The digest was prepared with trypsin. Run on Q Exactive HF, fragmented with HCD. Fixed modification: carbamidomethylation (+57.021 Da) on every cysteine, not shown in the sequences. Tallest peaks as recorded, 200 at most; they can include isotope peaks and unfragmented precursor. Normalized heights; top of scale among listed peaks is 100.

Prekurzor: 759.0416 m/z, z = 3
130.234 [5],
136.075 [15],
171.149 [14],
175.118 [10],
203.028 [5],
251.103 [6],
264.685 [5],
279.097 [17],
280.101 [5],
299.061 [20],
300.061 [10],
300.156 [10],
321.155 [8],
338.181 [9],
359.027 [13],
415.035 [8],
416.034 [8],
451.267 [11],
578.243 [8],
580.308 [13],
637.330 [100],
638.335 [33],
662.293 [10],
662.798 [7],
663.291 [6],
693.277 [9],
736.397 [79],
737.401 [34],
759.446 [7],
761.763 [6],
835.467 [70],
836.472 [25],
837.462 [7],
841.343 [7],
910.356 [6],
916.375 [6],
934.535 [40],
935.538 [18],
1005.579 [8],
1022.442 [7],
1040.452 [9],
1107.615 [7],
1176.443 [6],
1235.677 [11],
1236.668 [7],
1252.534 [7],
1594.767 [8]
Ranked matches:
1) YDLGEDFSIETAVVVGELYR (prob. 99%)
Modified residues: none; Chemical formula: C103H155N23O35; Calculated mass: 2274.1056 Da; Bonds covered: 13 of 19; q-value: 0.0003; Observed mass: 2274.103 Da
Peak assignments: 136.08 is immonium Y | 175.12 is y1+ | 251.10 is a2+ | 279.10 is b2+ | 280.10 is b2+ iso1 | 300.16 is int(LGE) | 321.16 is y2-NH3+ | 338.18 is y2+ | 451.27 is y3+ | 578.24 is b5+ | 580.31 is y4+ | 637.33 is y5+ | 638.34 is y5+ iso1 | 693.28 is b6+ | 736.40 is y6+ | 737.40 is y6+ iso1 | 835.47 is y7+ | 836.47 is y7+ iso1 | 934.54 is y8+ | 935.54 is y8+ iso1 | 1005.58 is y9+ | 1022.44 is b9-H2O+ | 1040.45 is b9+ | 1252.53 is b11-H2O+